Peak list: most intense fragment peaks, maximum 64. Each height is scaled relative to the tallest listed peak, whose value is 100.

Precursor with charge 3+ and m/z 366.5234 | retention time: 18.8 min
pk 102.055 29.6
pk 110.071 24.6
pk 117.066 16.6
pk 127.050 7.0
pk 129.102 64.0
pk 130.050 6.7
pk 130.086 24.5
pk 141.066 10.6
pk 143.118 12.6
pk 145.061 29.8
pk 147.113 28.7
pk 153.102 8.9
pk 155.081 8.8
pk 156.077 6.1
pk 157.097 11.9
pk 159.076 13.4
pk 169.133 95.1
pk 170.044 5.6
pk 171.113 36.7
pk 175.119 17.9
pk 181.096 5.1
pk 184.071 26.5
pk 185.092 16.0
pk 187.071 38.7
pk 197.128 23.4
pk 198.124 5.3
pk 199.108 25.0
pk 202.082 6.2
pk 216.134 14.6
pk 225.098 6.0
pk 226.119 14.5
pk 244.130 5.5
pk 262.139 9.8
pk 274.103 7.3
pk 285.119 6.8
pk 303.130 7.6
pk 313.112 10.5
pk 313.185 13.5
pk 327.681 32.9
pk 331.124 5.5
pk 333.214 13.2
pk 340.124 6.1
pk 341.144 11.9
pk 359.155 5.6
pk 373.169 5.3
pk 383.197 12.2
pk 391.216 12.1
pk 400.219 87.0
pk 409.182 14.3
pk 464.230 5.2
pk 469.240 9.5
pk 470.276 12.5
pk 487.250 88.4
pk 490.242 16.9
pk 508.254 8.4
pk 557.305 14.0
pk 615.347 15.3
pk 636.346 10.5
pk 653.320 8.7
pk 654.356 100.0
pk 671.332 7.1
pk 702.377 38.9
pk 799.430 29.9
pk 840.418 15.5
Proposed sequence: LGSGEPSHSVK
Confidence: 99%
Modifications: none | Precursor mass error: -2.7 ppm | Intensity explained: 40% | Bonds covered: 7 of 10 | Observed mass: 1096.548 Da
Peak annotations: 102.055: imm E | 110.071: imm H | 129.102: y(1)-H2O | 130.086: y(1)-NH3 | 143.118: a(2) | 147.113: y(1) | 153.102: b(2)-H2O | 171.113: b(2) | 184.071: int(GSG-H2O) | 202.082: int(GSG) | 274.103: int(SGE) | 327.681: y(6)++ | 331.124: int(GSGE) | 333.214: y(3) | 383.197: y(7)-H2O++ | 409.182: int(PSHS) | 464.230: y(9)++ | 470.276: y(4) | 508.254: int(PSHSV) | 557.305: y(5) | 636.346: y(6)-H2O | 654.356: y(6) | 840.418: y(8)
Looks chimeric with: TPVPSKPQDK [z=3] - 199.108: b(2) | 262.139: y(2) | 487.250: y(4) | 615.347: y(5) | 702.377: y(6) | 799.430: y(7)

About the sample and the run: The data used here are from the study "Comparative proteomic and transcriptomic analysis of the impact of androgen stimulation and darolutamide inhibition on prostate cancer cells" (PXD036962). Sample species: Homo sapiens. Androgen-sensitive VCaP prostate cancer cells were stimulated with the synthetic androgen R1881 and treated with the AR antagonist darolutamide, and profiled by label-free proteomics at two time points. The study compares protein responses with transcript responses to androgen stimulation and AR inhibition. Conditions of this sample: strain: VCaP; material: prostate cancer cell line. Peptides were produced with trypsin as the protease. The peptide ions were fragmented by HCD; the mass spectrometer was Q Exactive Plus.